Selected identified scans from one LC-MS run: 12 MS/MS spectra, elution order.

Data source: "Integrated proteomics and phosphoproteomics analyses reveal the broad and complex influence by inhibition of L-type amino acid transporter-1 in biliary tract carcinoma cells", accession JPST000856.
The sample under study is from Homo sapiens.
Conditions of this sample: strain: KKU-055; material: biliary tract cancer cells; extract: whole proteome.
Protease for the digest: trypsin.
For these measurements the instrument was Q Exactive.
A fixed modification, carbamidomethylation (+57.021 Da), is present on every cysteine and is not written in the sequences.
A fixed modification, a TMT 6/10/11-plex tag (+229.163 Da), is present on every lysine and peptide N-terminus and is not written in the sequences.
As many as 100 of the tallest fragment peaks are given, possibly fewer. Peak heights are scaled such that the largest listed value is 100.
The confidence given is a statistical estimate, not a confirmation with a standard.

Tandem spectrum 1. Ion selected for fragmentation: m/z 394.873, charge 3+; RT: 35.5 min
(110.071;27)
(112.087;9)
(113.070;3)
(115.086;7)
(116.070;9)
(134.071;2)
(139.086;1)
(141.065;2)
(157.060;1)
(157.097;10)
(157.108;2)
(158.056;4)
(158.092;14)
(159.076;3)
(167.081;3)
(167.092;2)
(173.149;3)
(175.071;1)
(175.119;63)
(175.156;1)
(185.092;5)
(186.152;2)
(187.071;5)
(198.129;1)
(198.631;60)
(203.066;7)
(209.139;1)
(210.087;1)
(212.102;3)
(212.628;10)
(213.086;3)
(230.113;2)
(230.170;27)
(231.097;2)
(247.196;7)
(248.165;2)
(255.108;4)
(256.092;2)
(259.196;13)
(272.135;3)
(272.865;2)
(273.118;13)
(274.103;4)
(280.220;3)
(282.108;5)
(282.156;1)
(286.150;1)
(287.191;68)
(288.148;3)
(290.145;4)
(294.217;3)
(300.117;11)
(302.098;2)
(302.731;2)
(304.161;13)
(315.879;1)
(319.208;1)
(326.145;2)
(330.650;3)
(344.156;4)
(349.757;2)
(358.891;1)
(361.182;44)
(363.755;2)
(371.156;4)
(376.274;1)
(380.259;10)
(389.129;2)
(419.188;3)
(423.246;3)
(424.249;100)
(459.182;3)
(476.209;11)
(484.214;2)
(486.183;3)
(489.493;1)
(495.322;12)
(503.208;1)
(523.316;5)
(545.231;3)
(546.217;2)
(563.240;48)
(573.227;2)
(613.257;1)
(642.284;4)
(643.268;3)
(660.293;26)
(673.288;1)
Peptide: GHVPSDADR
Conf.: confident, 99%
Marked peaks: immonium H = 110.07, immonium R-NH3 = 112.09, internal-PS-CO = 157.10, y1-H2O = 157.11, y1-NH3 = 158.09, internal-DA-CO = 159.08, internal-PS-H2O = 167.08, internal-SD-CO = 175.07, y1 = 175.12, internal-PS = 185.09, internal-DA = 187.07, internal-SD = 203.07, b2^2 = 212.63, whole tag = 230.17, internal-SDA-H2O = 256.09, a1 = 259.20, y2-H2O = 272.14, y2-NH3 = 273.12, internal-SDA = 274.10, internal-PSD-H2O = 282.11, b1 = 287.19, y2 = 290.15, internal-PSD = 300.12, internal-DAD = 302.10, y6^2 = 330.65, y3-NH3 = 344.16, y3 = 361.18, internal-PSDA = 371.16, internal-SDAD = 389.13, b2 = 424.25, y4-NH3 = 459.18, y4 = 476.21, internal-PSDAD = 486.18, a3 = 495.32, b3 = 523.32, y5-H2O = 545.23, y5-NH3 = 546.22, y5 = 563.24, y6-H2O = 642.28, y6-NH3 = 643.27, y6 = 660.29

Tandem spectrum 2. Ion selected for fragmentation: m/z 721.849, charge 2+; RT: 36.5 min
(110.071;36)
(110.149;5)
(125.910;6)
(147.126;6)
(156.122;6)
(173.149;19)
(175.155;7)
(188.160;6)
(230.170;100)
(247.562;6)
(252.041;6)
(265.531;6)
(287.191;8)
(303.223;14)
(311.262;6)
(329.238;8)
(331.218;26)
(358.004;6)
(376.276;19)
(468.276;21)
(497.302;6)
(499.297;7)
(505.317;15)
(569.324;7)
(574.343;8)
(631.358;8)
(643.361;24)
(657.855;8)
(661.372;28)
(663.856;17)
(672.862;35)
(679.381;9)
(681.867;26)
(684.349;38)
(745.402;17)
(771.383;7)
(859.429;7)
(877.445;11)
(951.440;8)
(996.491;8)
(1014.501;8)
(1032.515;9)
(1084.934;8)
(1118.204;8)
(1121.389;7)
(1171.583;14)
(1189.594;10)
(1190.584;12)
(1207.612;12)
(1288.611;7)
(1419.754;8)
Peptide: THTDSS[Phospho]EK
Conf.: confident, 98%
Marked peaks: immonium H = 110.07, whole tag = 230.17, a1 = 303.22, b1 = 331.22, y1 = 376.28, b2 = 468.28, y2 = 505.32, b3 = 569.32, y3-H3PO4 = 574.34, y4-H3PO4 = 661.37, precursor-H3PO4^2 = 672.86, b4 = 684.35, b5 = 771.38, y6-H3PO4 = 877.45, y7-H3PO4 = 1014.50

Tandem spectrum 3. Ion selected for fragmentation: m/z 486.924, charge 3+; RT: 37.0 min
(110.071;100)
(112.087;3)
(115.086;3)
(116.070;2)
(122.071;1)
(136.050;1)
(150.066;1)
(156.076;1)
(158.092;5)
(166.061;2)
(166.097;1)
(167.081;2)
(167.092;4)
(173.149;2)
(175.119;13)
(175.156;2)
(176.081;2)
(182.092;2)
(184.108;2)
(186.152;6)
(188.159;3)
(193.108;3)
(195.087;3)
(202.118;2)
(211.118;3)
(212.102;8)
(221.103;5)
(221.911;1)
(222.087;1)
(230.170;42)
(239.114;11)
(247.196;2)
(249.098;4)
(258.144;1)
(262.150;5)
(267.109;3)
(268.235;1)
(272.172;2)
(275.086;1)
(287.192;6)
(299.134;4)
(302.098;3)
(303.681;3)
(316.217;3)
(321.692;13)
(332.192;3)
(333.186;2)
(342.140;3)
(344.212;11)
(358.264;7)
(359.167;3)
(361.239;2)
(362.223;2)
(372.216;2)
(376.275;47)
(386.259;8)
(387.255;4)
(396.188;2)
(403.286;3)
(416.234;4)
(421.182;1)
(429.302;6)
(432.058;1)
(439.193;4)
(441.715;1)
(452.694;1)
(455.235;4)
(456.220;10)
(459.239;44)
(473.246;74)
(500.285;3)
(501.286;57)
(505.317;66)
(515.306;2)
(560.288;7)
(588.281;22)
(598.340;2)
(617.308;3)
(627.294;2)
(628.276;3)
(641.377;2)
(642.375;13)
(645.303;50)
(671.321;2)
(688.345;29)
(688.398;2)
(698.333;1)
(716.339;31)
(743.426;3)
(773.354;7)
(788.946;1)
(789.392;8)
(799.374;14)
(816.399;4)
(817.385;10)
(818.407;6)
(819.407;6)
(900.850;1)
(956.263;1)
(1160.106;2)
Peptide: NDEGATHEK
Conf.: confident, 99%
Marked peaks: immonium H = 110.07, internal-TH-CO = 211.12, internal-TH-H2O = 221.10, whole tag = 230.17, internal-TH = 239.11, internal-HE-H2O = 249.10, internal-HE = 267.11, internal-DEG = 302.10, a1 = 316.22, y3^2 = 321.69, b1 = 344.21, y1-H2O = 358.26, y4^2 = 372.22, y1 = 376.28, internal-ATHE = 439.19, b2 = 459.24, y2 = 505.32, a3 = 560.29, b3 = 588.28, a4 = 617.31, b4-H2O = 627.29, b4-NH3 = 628.28, y3 = 642.38, b4 = 645.30, a5 = 688.35, b5-H2O = 698.33, b5 = 716.34, y4 = 743.43, a6 = 789.39, b6-H2O = 799.37, b6 = 817.39

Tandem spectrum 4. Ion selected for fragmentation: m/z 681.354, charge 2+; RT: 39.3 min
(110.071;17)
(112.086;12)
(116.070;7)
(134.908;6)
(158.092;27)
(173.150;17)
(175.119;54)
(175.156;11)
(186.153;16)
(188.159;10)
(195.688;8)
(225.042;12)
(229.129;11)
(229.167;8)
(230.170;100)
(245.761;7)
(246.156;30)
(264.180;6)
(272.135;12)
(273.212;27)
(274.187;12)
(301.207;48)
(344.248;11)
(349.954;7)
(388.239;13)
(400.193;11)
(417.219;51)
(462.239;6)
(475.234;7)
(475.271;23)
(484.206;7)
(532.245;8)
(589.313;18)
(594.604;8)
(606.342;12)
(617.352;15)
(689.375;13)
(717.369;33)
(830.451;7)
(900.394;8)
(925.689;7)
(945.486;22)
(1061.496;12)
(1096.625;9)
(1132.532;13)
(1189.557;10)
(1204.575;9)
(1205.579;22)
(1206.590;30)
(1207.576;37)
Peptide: ASSNQIDQNR
Conf.: confident, 99%
Marked peaks: immonium R-NH3 = 112.09, y1-NH3 = 158.09, y1 = 175.12, whole tag = 230.17, y2-NH3 = 272.14, a1 = 273.21, b1 = 301.21, b2 = 388.24, y3-NH3 = 400.19, y3 = 417.22, b3 = 475.27, y4 = 532.25, b4 = 589.31, a5 = 689.38, b5 = 717.37, b6 = 830.45, b7 = 945.49, y9 = 1061.50

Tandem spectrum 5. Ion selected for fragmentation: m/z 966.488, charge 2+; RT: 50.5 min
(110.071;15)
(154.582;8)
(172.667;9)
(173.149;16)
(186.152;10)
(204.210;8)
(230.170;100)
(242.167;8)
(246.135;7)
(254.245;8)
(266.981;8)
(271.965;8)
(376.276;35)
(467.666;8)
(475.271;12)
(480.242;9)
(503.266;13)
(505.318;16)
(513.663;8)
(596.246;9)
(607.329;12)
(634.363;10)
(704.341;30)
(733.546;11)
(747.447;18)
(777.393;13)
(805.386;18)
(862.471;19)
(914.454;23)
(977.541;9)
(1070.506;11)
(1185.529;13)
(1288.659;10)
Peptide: SGESNTHQDIEEK
Conf.: confident, 99%
Marked peaks: immonium H = 110.07, whole tag = 230.17, y1 = 376.28, a3 = 475.27, b3 = 503.27, y2 = 505.32, y3 = 634.36, b5 = 704.34, y4 = 747.45, a6 = 777.39, b6 = 805.39, y5 = 862.47, b8 = 1070.51, b9 = 1185.53

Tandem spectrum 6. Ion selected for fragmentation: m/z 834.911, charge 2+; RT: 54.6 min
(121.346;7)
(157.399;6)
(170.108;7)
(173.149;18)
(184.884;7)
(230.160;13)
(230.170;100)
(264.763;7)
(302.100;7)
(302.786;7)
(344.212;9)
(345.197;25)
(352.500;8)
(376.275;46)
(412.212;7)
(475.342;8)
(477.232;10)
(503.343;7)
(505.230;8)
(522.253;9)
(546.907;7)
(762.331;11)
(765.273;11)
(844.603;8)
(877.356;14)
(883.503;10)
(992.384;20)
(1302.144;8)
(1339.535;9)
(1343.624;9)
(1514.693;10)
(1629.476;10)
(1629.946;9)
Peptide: DCQEDDTTVK
Conf.: confident, 99%
Marked peaks: whole tag = 230.17, b1 = 345.20, y1 = 376.28, y2 = 475.34, a2 = 477.23, b2 = 505.23, b4 = 762.33, b5 = 877.36, b6 = 992.38

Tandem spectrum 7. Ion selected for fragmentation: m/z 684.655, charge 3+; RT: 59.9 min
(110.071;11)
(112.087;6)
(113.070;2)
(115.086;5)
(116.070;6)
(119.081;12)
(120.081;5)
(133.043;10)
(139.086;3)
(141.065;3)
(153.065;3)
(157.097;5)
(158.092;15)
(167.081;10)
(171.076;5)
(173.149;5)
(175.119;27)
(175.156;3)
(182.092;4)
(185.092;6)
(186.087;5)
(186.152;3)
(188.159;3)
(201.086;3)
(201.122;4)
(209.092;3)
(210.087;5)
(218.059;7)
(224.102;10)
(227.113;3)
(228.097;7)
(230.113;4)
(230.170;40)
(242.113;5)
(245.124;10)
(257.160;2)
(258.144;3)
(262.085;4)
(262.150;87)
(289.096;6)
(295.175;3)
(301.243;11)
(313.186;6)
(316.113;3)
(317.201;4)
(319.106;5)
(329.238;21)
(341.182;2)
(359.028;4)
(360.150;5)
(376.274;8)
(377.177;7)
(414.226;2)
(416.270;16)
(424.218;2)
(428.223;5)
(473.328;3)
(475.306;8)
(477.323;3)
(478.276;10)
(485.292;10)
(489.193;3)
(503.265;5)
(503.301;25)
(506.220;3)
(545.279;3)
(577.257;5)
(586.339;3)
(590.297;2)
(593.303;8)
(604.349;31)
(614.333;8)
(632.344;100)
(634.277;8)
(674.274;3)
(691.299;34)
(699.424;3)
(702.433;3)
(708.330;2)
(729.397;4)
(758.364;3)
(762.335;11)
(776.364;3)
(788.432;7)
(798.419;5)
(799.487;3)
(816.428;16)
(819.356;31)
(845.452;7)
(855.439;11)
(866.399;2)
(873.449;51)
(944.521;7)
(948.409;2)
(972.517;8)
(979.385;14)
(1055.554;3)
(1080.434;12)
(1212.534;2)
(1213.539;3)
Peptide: VSSEPSGVTCGAGGAEDSR
Conf.: confident, 99%
Marked peaks: immonium R-NH3 = 112.09, immonium C(cam) = 133.04, internal-GV = 157.10, y1-NH3 = 158.09, internal-PS-H2O = 167.08, y1 = 175.12, internal-PS = 185.09, internal-GAG = 186.09, internal-AE = 201.09, internal-VT = 201.12, internal-CG = 218.06, internal-PSG-H2O = 224.10, whole tag = 230.17, internal-PSG = 242.11, y2-NH3 = 245.12, internal-GVT = 258.14, internal-TC = 262.09, y2 = 262.15, internal-CGA = 289.10, a1 = 301.24, internal-AED = 316.11, internal-TCG = 319.11, b1 = 329.24, internal-PSGV = 341.18, y3-NH3 = 360.15, y3 = 377.18, b2 = 416.27, a3 = 475.31, b3-H2O = 485.29, y4-NH3 = 489.19, b3 = 503.30, y4 = 506.22, y5 = 577.26, a4 = 604.35, b4-H2O = 614.33, b4 = 632.34, y6 = 634.28, y7-NH3 = 674.27, y7 = 691.30, b5 = 729.40, y8 = 762.34, a6 = 788.43, b6-H2O = 798.42, b6 = 816.43, y9 = 819.36, a7 = 845.45, b7-H2O = 855.44, b7 = 873.45, a8 = 944.52, b8 = 972.52, y10 = 979.39, b9-H2O = 1055.55, y11 = 1080.43

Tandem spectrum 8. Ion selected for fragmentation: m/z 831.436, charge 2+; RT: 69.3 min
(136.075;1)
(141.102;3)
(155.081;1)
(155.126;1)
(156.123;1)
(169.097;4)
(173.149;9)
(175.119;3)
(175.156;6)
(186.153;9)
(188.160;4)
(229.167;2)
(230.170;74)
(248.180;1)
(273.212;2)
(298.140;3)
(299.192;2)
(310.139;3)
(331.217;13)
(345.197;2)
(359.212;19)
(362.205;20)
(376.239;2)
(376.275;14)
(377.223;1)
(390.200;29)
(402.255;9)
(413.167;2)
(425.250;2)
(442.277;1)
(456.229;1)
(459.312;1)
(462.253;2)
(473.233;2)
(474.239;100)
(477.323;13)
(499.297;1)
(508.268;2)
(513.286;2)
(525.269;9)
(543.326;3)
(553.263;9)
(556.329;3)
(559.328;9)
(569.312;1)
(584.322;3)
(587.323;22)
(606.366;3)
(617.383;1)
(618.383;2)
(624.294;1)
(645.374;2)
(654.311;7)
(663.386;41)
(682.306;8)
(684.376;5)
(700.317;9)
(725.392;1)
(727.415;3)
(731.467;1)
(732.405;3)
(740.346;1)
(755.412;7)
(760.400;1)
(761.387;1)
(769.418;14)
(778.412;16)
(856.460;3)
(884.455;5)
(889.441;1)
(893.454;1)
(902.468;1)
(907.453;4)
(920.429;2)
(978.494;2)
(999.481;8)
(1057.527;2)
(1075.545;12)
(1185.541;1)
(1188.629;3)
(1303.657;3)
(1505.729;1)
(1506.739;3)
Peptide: EPGAPPDPETPAVR
Conf.: fairly confident, 90%
Marked peaks: y1 = 175.12, whole tag = 230.17, a1 = 331.22, b1 = 359.21, y4-NH3 = 425.25, y4 = 442.28, b3 = 513.29, y5 = 543.33, a4 = 556.33, b4 = 584.32, y7 = 769.42, y8 = 884.46, b7 = 893.45, y13 = 1303.66

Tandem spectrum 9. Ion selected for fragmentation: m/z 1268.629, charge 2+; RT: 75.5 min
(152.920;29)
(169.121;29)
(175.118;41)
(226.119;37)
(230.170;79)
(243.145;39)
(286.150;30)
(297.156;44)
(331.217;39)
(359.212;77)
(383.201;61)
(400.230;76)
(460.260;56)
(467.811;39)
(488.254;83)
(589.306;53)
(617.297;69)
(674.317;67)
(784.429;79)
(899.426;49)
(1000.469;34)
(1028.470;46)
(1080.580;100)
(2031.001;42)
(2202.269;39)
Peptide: EEEGPAGEAAASQPQAPTSVPGAR
Conf.: fairly confident, 90%
Marked peaks: y1 = 175.12, internal-QP = 226.12, whole tag = 230.17, y3-NH3 = 286.15, internal-PQA = 297.16, a1 = 331.22, b1 = 359.21, y4-NH3 = 383.20, y4 = 400.23, a2 = 460.26, b2 = 488.25, a3 = 589.31, b3 = 617.30, b4 = 674.32, y8 = 784.43, b7 = 899.43, a8 = 1000.47, b8 = 1028.47, y11 = 1080.58, y22-H2O = 2031.00

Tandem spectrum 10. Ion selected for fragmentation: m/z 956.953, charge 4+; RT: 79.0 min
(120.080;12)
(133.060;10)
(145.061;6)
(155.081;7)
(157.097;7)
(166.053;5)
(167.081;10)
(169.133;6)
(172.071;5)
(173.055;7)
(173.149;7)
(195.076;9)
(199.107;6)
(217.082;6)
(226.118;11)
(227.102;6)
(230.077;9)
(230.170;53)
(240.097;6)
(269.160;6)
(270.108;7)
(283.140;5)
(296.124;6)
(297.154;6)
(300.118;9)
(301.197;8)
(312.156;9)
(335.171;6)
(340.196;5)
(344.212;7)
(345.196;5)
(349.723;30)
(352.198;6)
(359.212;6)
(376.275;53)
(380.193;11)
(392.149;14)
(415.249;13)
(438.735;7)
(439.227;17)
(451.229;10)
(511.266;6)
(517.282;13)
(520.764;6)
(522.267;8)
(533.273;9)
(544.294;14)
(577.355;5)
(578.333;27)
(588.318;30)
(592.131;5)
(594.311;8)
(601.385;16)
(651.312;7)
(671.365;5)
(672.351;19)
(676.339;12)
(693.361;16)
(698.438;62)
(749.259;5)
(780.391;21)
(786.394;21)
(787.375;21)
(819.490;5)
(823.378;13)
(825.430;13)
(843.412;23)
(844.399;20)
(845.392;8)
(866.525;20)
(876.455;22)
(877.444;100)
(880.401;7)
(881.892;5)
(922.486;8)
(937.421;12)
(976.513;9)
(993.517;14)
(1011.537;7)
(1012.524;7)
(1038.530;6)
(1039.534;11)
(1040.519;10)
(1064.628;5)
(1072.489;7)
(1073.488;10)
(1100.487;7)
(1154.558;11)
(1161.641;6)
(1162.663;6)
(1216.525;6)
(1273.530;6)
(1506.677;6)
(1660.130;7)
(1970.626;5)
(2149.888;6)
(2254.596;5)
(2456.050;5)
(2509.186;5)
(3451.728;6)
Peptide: NAEQNGPVDGQGDNPGPQAAEQGTDTAVPSDSDK
Conf.: fairly confident, 90%
Marked peaks: whole tag = 230.17, internal-GPQ = 283.14, internal-PQA = 297.15, internal-PSD = 300.12, internal-PVD = 312.16, b1 = 344.21, y1 = 376.28, internal-PGPQ = 380.19, b2 = 415.25, y6^2 = 439.23, internal-PGPQA = 451.23, internal-PGPQAA = 522.27, b3 = 544.29, y3 = 578.33, b4 = 672.35, y4-NH3 = 676.34, y4 = 693.36, y5 = 780.39, b5 = 786.39, b6 = 843.41, y6 = 877.44, y7 = 976.51, a8 = 1011.54, b8 = 1039.53, b9 = 1154.56

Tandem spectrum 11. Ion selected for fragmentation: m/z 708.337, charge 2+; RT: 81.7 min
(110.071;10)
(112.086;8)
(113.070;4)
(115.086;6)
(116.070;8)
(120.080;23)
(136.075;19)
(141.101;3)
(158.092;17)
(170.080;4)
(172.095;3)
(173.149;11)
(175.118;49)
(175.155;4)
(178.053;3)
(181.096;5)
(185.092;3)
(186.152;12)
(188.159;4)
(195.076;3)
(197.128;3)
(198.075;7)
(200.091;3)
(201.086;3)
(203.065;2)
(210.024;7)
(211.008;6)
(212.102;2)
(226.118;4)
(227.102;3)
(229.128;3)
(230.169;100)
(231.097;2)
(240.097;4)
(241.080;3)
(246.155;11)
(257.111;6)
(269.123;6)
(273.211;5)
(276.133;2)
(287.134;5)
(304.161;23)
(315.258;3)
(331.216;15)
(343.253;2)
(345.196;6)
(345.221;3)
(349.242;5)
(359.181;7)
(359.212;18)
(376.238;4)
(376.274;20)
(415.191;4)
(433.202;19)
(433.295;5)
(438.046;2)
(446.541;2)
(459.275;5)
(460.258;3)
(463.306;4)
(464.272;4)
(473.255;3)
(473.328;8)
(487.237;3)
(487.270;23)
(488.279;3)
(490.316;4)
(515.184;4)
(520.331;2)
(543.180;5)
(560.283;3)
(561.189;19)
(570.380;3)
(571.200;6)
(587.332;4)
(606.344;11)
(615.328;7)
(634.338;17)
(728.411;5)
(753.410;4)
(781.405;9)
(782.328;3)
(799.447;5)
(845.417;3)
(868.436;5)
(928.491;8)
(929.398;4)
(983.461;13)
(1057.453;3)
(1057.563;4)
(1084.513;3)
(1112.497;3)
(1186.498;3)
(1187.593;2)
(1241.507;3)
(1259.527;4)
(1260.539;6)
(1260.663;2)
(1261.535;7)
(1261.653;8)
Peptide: EQFFSDEER
Conf.: confident, 99%
Marked peaks: immonium R-NH3 = 112.09, immonium F = 120.08, y1-NH3 = 158.09, y1 = 175.12, whole tag = 230.17, y2-NH3 = 287.13, y2 = 304.16, a1 = 331.22, b1 = 359.21, y3-H2O = 415.19, y3 = 433.20, a2 = 459.28, b2 = 487.27, a3 = 606.34, b3 = 634.34, a4 = 753.41, b4 = 781.41, y6 = 782.33, b5 = 868.44, y7 = 929.40, b6 = 983.46, y8 = 1057.45, a7 = 1084.51, b7 = 1112.50

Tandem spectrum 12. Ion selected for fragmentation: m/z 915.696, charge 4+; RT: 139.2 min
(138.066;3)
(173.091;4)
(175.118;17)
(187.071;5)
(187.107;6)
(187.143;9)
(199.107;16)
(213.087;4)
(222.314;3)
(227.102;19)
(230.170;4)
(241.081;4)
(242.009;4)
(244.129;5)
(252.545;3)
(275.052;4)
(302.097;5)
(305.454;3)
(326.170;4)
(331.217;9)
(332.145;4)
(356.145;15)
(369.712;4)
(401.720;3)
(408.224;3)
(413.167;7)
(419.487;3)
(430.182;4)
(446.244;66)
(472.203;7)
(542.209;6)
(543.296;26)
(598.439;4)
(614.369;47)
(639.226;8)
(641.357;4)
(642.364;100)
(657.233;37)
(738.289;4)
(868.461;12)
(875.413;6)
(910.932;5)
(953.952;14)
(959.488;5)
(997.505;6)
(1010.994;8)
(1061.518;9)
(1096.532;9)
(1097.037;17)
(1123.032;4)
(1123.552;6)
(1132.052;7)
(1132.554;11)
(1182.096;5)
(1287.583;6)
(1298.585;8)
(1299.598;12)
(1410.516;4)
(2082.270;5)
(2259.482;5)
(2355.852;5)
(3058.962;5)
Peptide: TDPVPEEGEDVAATISATETLSEEEQEELRR
Conf.: fairly confident, 90%
Marked peaks: internal-AT = 173.09, y1 = 175.12, internal-EG = 187.07, internal-PE-CO = 199.11, internal-DP = 213.09, internal-PE = 227.10, whole tag = 230.17, internal-AAT = 244.13, internal-GED = 302.10, internal-VPE = 326.17, b1 = 331.22, internal-TET = 332.15, internal-PEE = 356.15, internal-PEEG = 413.17, b2 = 446.24, internal-PEEGE = 542.21, b3 = 543.30, a4 = 614.37, b4 = 642.36, internal-PEEGED = 657.23, b6 = 868.46, y16^2 = 953.95, y7 = 959.49, b7 = 997.51, y19^2 = 1096.53, y19^2+i = 1097.04, y20^2 = 1132.05, y20^2+i = 1132.55, y10-NH3 = 1287.58, b10 = 1298.59